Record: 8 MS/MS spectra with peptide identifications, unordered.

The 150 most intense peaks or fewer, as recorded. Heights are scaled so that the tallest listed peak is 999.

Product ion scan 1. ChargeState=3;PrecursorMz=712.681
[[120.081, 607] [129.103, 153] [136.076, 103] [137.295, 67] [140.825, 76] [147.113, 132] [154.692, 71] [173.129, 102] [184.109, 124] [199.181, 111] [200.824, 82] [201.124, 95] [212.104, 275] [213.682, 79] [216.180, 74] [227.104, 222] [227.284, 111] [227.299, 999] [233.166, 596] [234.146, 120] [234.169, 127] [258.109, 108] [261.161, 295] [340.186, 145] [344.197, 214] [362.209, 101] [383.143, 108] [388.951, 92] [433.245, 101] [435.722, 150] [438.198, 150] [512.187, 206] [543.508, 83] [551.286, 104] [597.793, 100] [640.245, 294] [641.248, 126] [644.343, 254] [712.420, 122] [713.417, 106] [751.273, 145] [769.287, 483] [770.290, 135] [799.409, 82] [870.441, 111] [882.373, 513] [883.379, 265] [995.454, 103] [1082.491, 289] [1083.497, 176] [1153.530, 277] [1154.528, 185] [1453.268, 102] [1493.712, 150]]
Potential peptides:
* FLTAPNPELASLIEQEC(mmts)SK | 99%
Interpreted peaks:
* 120.081 = imm F
* 129.103 = y1-H2O
* 147.113 = y1
* 173.129 = internal SL-CO
* 184.109 = internal PN-CO
* 201.124 = internal SL
* 212.104 = internal PN
* 227.104 = internal PE
* 233.166 = a2
* 234.146 = y2
* 234.169 = a2 13C
* 258.109 = internal EQ
* 261.161 = b2
* 340.186 = internal PEL
* 344.197 = b3-H2O
* 362.209 = b3
* 383.143 = y3
* 433.245 = b4
* 438.198 = internal PNPE
* 512.187 = y4
* 551.286 = internal PNPEL
* 640.245 = y5
* 641.248 = y5 13C
* 644.343 = b6
* 751.273 = y6-H2O
* 769.287 = y6
* 770.290 = y6 13C
* 870.441 = b8
* 882.373 = y7
* 883.379 = y7 13C
* 995.454 = y8
* 1082.491 = y9
* 1083.497 = y9 13C
* 1153.530 = y10
* 1154.528 = y10 13C

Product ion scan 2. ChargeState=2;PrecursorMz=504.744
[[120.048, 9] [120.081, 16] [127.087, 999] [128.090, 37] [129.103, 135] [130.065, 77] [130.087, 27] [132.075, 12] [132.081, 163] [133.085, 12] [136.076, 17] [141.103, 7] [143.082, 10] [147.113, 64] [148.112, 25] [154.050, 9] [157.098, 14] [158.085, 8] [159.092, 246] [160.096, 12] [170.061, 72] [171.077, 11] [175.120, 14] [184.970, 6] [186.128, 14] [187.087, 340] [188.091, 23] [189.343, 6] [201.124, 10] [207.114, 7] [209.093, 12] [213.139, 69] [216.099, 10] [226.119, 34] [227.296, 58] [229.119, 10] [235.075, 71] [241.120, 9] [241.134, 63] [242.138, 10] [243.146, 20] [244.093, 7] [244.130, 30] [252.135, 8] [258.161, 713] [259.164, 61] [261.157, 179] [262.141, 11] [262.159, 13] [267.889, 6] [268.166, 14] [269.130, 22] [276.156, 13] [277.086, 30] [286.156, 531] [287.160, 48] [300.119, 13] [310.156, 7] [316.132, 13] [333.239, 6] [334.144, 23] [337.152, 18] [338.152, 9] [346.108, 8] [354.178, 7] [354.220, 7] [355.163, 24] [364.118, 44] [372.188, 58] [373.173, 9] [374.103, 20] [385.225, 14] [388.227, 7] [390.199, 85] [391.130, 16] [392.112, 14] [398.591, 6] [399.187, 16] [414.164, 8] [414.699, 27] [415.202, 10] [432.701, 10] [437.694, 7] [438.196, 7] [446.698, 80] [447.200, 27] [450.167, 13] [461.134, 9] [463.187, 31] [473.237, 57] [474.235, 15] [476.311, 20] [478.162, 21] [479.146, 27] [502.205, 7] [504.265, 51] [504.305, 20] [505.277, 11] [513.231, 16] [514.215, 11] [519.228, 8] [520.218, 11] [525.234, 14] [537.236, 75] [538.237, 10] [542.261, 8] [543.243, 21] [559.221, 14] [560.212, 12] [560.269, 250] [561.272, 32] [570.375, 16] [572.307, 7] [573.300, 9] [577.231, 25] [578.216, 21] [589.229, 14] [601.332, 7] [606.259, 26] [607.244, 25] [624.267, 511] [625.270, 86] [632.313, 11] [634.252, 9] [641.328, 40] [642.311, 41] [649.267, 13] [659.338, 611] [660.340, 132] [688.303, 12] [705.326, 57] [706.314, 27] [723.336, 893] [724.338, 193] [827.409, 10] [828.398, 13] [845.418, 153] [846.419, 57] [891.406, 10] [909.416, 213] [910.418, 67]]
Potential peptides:
* VWVSM(ox)ENK | 99%
Interpreted peaks:
* 129.103 = y1-H2O
* 130.087 = y1-NH3
* 147.113 = y1
* 159.092 = imm W
* 160.096 = imm W 13C
* 216.099 = internal EN-CO
* 235.075 = internal SM(ox)
* 243.146 = y2-H2O
* 244.093 = internal EN
* 244.130 = y2-NH3
* 258.161 = a2
* 259.164 = a2 13C
* 261.157 = y2
* 262.159 = y2 13C
* 277.086 = internal M(ox)E
* 286.156 = b2
* 287.160 = b2 13C
* 316.132 = internal VSM(ox)-H2O
* 334.144 = internal VSM(ox)
* 346.108 = internal SM(ox)E-H2O
* 364.118 = internal SM(ox)E
* 372.188 = y3-H2O
* 373.173 = y3-NH3
* 385.225 = b3
* 390.199 = y3
* 391.130 = internal M(ox)EN
* 446.698 = y7-NH3++
* 447.200 = y7-NH3++ 13C
* 463.187 = internal VSM(ox)E
* 473.237 = y4-CH4SO
* 478.162 = internal SM(ox)EN
* 519.228 = y4-H2O
* 537.236 = y4
* 538.237 = y4 13C
* 560.269 = y5-CH4SO
* 561.272 = y5-CH4SO 13C
* 606.259 = y5-H2O
* 607.244 = y5-NH3
* 624.267 = y5
* 625.270 = y5 13C
* 659.338 = y6-CH4SO
* 660.340 = y6-CH4SO 13C
* 705.326 = y6-H2O
* 706.314 = y6-NH3
* 723.336 = y6
* 724.338 = y6 13C
* 845.418 = y7-CH4SO
* 846.419 = y7-CH4SO 13C
* 891.406 = y7-H2O
* 909.416 = y7
* 910.418 = y7 13C

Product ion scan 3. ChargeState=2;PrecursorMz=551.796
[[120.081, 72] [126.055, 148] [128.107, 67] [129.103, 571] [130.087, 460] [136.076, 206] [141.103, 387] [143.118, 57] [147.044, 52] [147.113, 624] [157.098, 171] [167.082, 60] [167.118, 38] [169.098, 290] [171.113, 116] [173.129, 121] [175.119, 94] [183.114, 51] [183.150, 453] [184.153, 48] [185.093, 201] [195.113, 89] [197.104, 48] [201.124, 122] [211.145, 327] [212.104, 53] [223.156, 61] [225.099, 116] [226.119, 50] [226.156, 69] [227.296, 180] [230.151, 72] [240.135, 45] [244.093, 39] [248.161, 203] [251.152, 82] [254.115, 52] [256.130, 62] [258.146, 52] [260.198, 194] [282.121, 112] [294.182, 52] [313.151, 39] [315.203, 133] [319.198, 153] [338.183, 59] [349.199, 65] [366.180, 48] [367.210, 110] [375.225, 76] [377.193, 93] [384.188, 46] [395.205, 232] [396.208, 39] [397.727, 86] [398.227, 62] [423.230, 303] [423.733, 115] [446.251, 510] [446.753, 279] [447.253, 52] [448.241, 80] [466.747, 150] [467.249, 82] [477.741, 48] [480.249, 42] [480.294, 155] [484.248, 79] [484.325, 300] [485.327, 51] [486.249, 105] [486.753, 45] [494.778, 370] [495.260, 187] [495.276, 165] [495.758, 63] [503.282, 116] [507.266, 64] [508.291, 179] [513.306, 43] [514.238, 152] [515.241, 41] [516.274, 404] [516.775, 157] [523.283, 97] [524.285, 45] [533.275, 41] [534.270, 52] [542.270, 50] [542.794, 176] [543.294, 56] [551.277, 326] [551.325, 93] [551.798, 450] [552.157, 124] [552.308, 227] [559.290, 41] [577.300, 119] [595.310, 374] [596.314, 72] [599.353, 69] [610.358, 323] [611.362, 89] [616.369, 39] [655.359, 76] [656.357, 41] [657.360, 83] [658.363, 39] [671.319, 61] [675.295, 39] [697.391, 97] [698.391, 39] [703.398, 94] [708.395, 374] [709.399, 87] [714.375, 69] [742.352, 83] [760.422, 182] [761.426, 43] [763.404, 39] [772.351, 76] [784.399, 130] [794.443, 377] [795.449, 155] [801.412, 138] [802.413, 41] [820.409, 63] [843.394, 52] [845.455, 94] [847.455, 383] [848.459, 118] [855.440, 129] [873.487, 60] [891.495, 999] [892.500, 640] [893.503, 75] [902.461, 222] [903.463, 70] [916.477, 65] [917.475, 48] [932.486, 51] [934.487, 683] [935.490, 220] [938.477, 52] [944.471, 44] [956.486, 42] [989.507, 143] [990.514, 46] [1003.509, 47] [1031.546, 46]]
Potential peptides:
* LGSHIFEATK | 99%
Interpreted peaks:
* 120.081 = imm F
* 129.103 = y1-H2O
* 130.087 = y1-NH3
* 143.118 = a2
* 147.113 = y1
* 171.113 = b2
* 230.151 = a3
* 240.135 = b3-H2O
* 248.161 = y2
* 258.146 = b3
* 282.121 = internal GSH
* 319.198 = y3
* 338.183 = internal SHI
* 367.210 = a4
* 377.193 = b4-H2O
* 395.205 = b4
* 396.208 = b4 13C
* 423.230 = y7++
* 423.733 = y7++ 13C
* 448.241 = y4
* 466.747 = y8++
* 467.249 = y8++ 13C
* 480.294 = a5
* 486.249 = y9-H2O++
* 486.753 = y9-H2O++ 13C
* 495.260 = y9++
* 495.758 = y9++ 13C
* 508.291 = b5
* 542.794 = p-H2O++
* 543.294 = p-H2O++ 13C
* 551.798 = p++
* 577.300 = y5-H2O
* 595.310 = y5
* 596.314 = y5 13C
* 655.359 = b6
* 656.357 = b6 13C
* 708.395 = y6
* 709.399 = y6 13C
* 784.399 = b7
* 845.455 = y7
* 855.440 = b8
* 932.486 = y8
* 938.477 = b9-H2O
* 956.486 = b9
* 989.507 = y9
* 990.514 = y9 13C

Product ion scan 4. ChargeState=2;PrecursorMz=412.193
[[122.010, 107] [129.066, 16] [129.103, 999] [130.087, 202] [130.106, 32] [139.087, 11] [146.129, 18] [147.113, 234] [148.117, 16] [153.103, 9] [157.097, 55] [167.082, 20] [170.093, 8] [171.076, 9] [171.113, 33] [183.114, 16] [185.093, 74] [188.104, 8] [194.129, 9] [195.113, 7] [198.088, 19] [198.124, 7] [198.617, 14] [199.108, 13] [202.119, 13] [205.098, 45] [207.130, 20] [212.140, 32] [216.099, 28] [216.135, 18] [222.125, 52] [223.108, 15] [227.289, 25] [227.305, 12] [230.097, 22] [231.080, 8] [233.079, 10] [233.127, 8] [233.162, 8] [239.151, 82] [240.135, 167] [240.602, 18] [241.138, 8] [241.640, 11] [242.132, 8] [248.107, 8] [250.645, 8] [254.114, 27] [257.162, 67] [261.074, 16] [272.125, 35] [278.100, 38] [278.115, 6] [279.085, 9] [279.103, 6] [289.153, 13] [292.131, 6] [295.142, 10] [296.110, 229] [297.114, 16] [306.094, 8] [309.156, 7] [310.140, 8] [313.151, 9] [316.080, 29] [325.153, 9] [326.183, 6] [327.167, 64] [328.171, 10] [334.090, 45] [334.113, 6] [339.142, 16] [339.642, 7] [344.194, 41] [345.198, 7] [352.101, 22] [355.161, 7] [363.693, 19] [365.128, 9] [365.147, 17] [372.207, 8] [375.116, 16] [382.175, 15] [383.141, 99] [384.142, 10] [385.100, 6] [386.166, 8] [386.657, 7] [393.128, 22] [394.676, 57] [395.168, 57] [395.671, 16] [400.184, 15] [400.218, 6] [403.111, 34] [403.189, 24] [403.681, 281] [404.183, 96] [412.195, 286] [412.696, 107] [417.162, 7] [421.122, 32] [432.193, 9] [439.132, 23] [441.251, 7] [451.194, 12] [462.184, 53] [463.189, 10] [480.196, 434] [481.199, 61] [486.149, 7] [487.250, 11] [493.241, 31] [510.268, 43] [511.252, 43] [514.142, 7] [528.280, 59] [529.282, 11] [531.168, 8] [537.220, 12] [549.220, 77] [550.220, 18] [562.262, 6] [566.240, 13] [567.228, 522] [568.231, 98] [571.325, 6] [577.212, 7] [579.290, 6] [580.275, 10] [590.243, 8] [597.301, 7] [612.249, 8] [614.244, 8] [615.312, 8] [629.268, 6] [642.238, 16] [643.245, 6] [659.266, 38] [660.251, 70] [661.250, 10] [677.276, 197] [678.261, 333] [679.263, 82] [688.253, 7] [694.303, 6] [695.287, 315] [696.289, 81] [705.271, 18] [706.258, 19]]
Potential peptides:
* KQSPSC(mmts)K | 99%
Interpreted peaks:
* 129.103 = y1-H2O
* 130.087 = y1-NH3
* 130.106 = y1-H2O 13C
* 147.113 = y1
* 148.117 = y1 13C
* 157.097 = internal SP-CO
* 167.082 = internal SP-H2O
* 185.093 = internal SP
* 188.104 = internal QS-CO
* 198.088 = internal QS-H2O
* 216.099 = internal QS
* 239.151 = b2-H2O
* 240.135 = b2-NH3
* 240.602 = y4++
* 241.138 = b2-NH3 13C
* 254.114 = internal SPS-H2O
* 257.162 = b2
* 272.125 = internal SPS
* 278.100 = y2-H2O
* 279.085 = y2-NH3
* 279.103 = y2-H2O 13C
* 295.142 = internal QSP-H2O
* 296.110 = y2
* 297.114 = y2 13C
* 313.151 = internal QSP
* 316.080 = internal PSC(mmts)-H2O
* 326.183 = b3-H2O
* 327.167 = b3-NH3
* 328.171 = b3-NH3 13C
* 334.090 = internal PSC(mmts)
* 339.142 = b6++
* 339.642 = b6++ 13C
* 344.194 = b3
* 345.198 = b3 13C
* 365.128 = y3-H2O
* 383.141 = y3
* 384.142 = y3 13C
* 400.184 = internal QSPS
* 403.189 = p-H2O++
* 403.681 = p-NH3++
* 404.183 = p-NH3++ 13C
* 412.195 = p++
* 412.696 = p++ 13C
* 421.122 = internal SPSC(mmts)
* 441.251 = b4
* 462.184 = y4-H2O
* 463.189 = y4-H2O 13C
* 480.196 = y4
* 481.199 = y4 13C
* 510.268 = b5-H2O
* 511.252 = b5-NH3
* 528.280 = b5
* 529.282 = b5 13C
* 549.220 = y5-H2O
* 550.220 = y5-H2O 13C
* 567.228 = y5
* 568.231 = y5 13C
* 659.266 = b6-H2O
* 660.251 = b6-NH3
* 661.250 = b6-NH3 13C
* 677.276 = b6
* 678.261 = y6-NH3
* 679.263 = y6-NH3 13C
* 695.287 = y6
* 696.289 = y6 13C

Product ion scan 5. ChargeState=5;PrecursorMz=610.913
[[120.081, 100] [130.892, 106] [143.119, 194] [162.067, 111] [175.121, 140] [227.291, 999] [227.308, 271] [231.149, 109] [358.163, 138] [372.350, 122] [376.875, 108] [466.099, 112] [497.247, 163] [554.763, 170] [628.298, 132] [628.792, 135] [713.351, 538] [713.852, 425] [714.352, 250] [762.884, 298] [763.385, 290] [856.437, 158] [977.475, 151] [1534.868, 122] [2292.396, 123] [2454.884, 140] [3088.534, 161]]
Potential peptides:
* IEDLVSASLAVEDALVGLFDHSDHTLQR | 90%
Interpreted peaks:
* 120.081 = imm F
* 175.121 = y1
* 358.163 = b3
* 497.247 = y8++
* 554.763 = y9++
* 628.298 = y10++
* 713.351 = y12++
* 713.852 = y12++ 13C
* 714.352 = y12++ 13C2
* 762.884 = y13++
* 763.385 = y13++ 13C
* 856.437 = y7

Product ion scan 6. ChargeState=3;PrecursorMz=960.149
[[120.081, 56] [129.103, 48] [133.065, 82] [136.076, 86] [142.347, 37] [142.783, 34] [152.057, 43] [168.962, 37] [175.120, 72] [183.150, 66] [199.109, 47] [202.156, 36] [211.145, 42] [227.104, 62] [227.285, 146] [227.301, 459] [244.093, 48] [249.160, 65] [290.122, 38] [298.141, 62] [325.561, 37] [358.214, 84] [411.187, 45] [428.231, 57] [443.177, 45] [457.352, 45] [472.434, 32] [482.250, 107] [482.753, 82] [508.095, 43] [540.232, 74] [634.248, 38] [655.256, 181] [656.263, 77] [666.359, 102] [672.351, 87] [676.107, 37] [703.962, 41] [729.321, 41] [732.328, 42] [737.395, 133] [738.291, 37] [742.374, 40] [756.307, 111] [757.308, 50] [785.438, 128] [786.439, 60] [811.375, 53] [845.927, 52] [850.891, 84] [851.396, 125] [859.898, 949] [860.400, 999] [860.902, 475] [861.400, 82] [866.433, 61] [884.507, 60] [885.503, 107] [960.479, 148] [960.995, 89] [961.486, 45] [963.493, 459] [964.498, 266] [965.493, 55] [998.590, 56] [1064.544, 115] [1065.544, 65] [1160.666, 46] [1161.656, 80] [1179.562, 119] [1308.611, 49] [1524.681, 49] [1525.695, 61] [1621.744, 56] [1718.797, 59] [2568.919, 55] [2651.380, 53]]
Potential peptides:
* YLPLFWQLVPPSEEDTPEASAAYVR | 90%
Interpreted peaks:
* 120.081 = imm F
* 136.076 = imm Y
* 175.120 = y1
* 183.150 = internal LP-CO
* 199.109 = internal TP
* 211.145 = internal LP
* 227.104 = internal PE
* 249.160 = a2
* 298.141 = internal PEA
* 358.214 = internal PLF
* 411.187 = internal PPSE
* 428.231 = internal WQL
* 443.177 = internal PSEE
* 482.250 = y9++
* 482.753 = y9++ 13C
* 540.232 = internal PPSEE
* 655.256 = internal PPSEED
* 656.263 = internal PPSEED 13C
* 666.359 = y6
* 672.351 = internal PLFWQ
* 737.395 = y7
* 785.438 = internal PLFWQL
* 786.439 = internal PLFWQL 13C
* 811.375 = y15++
* 850.891 = y16-H2O++
* 851.396 = y16-NH3++
* 859.898 = y16++
* 860.400 = y16++ 13C
* 860.902 = y16++ 13C2
* 861.400 = y16++ 13C3
* 866.433 = y8
* 963.493 = y9
* 964.498 = y9 13C
* 965.493 = y9 13C2
* 1064.544 = y10
* 1065.544 = y10 13C
* 1160.666 = b9
* 1179.562 = y11
* 1308.611 = y12
* 1524.681 = y14
* 1525.695 = y14 13C
* 1621.744 = y15
* 1718.797 = y16

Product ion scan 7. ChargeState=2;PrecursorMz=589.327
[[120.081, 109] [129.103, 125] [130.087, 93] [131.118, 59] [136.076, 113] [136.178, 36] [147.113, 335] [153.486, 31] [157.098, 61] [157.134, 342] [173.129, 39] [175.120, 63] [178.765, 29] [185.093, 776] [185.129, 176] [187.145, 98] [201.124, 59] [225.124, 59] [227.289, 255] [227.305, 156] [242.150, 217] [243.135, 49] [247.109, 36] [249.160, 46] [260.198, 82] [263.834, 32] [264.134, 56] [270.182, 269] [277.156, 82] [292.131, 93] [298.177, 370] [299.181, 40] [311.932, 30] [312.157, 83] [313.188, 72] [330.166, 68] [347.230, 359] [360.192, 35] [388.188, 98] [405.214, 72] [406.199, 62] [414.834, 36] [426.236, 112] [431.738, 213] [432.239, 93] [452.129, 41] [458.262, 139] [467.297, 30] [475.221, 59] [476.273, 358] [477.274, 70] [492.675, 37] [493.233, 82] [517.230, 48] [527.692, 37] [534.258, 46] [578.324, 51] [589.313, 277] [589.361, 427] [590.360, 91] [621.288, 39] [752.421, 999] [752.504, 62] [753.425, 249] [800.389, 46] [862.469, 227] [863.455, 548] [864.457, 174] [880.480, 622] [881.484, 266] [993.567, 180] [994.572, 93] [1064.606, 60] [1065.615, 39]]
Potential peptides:
* (ac)-AALQYLESLK | 99%
Interpreted peaks:
* 129.103 = y1-H2O
* 130.087 = y1-NH3
* 136.076 = imm Y
* 147.113 = y1
* 157.098 = a2
* 157.134 = internal AL-CO
* 173.129 = internal SL-CO
* 185.093 = b2
* 185.129 = internal AL
* 201.124 = internal SL
* 225.124 = internal LE-H2O
* 242.150 = internal LQ
* 243.135 = internal LE
* 249.160 = internal YL-CO
* 260.198 = y2
* 264.134 = internal QY-CO
* 270.182 = a3
* 277.156 = internal YL
* 292.131 = internal QY
* 298.177 = b3
* 299.181 = b3 13C
* 312.157 = internal LES-H2O
* 313.188 = internal ALQ
* 330.166 = internal LES
* 347.230 = y3
* 388.188 = internal YLE-H2O
* 405.214 = internal LQY
* 406.199 = internal YLE
* 426.236 = b4
* 431.738 = y7-H2O++
* 432.239 = y7-H2O++ 13C
* 458.262 = y4-H2O
* 476.273 = y4
* 477.274 = y4 13C
* 493.233 = internal YLES
* 534.258 = internal QYLE
* 752.421 = y6
* 753.425 = y6 13C
* 862.469 = y7-H2O
* 863.455 = y7-NH3
* 864.457 = y7-NH3 13C
* 880.480 = y7
* 881.484 = y7 13C
* 993.567 = y8
* 994.572 = y8 13C
* 1064.606 = y9
* 1065.615 = y9 13C

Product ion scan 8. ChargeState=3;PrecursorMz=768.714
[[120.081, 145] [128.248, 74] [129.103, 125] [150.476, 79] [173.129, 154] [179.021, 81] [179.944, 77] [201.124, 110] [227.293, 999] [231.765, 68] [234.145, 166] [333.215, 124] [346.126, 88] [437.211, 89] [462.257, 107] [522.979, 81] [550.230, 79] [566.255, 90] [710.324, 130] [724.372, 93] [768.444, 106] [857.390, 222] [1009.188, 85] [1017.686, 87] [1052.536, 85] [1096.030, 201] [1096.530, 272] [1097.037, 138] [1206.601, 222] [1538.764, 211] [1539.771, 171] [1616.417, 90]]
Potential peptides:
* ISEEVAHPETLLQFC(mmts)VEVSK | 90%
Interpreted peaks:
* 120.081 = imm F
* 129.103 = y1-H2O
* 173.129 = a2
* 201.124 = b2
* 234.145 = y2
* 333.215 = y3
* 346.126 = internal SEE
* 462.257 = y4
* 710.324 = y6
* 724.372 = b13++
* 857.390 = y7
* 1096.030 = y19++
* 1096.530 = y19++ 13C
* 1097.037 = y19++ 13C2
* 1206.601 = b11
* 1538.764 = y13
* 1539.771 = y13 13C

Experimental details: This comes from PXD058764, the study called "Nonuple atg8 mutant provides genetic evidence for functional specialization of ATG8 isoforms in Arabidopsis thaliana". Sampled organism(s): Arabidopsis thaliana. Conditions of this sample: strain: Col-0; material: seedlings, 7-day-old; extract: streptavidin pull-down of biotinylated proteins, on-bead trypsin digest. The digest was prepared with trypsin. Run on Orbitrap Exploris 480, fragmented with HCD.